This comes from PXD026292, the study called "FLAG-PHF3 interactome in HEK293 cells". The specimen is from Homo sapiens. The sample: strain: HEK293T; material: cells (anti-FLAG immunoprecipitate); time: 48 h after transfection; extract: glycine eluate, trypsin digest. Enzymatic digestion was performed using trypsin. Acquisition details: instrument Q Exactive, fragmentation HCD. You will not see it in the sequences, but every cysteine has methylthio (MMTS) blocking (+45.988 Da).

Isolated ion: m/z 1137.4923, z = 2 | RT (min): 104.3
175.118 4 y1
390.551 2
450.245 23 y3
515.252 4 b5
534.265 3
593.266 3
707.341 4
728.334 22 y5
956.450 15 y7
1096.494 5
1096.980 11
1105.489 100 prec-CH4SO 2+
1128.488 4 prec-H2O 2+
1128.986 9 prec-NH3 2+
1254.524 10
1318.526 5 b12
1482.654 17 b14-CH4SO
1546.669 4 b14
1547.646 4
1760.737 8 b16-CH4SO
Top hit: RSAAEM[Oxidation]YGSSFDLDYDFQR
Confidence: 90%
Modified residues: oxidation on M6; Calculated mass: 2272.9695 Da; Explained intensity: 84%; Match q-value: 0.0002; Source protein: Isoform C1 of Heterogeneous nuclear ribonucleoproteins C1/C2 (HNRNPC, P07910-2); Position in protein: 99-117; Protein's organism: Homo sapiens; Precursor neutral mass: 2272.970 Da